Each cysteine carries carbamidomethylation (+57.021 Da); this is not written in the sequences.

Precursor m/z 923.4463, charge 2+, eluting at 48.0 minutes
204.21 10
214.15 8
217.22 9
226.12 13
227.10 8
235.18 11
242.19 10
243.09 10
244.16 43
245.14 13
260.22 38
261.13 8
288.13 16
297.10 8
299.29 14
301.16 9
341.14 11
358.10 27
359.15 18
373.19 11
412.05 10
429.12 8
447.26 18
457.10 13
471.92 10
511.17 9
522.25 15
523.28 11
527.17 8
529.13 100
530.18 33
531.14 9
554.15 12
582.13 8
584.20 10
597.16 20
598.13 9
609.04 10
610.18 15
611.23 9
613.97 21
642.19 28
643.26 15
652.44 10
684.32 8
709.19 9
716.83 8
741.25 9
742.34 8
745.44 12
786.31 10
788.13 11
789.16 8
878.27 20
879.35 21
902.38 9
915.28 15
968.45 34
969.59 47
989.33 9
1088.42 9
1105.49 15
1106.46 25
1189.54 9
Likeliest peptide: (pyro)-QMDNGLVHPAYDYVLK - confident
Modified residues: cyclisation to pyroglutamate on the N-terminus
Molecular formula: C84H124N20O25S
Theoretical neutral mass: 1844.8767 Da
Bond coverage: 7 of 15
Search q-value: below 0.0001
Source protein: Glycine--tRNA ligase alpha subunit (glyQ, P54380)
Protein's organism: Bacillus subtilis
Measured neutral mass: 1844.878 Da
Assignments:
- b5, 529.13
- y2, 260.22
- y8, 968.45
- b5+i, 530.18
- b6, 642.19
- b3, 358.10
- b8, 878.27
- y4, 522.25
- y9, 1105.49
- b6+i, 643.26
- y3-H2O or b3-NH3, 341.14
- y2-H2O, 242.19
- b7, 741.25
- b5-H2O, 511.17

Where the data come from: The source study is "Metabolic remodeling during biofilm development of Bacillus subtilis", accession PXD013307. Source species: Bacillus subtilis subsp. subtilis NCIB 3610 = ATCC 6051 = DSM 10. The sample: strain: NCIB 3610; material: pellicle biofilm cells; time: 32 h. Digest: trypsin. Precursor fragmentation: HCD. Fragments were measured at unit resolution, so match them within 0.5 m/z.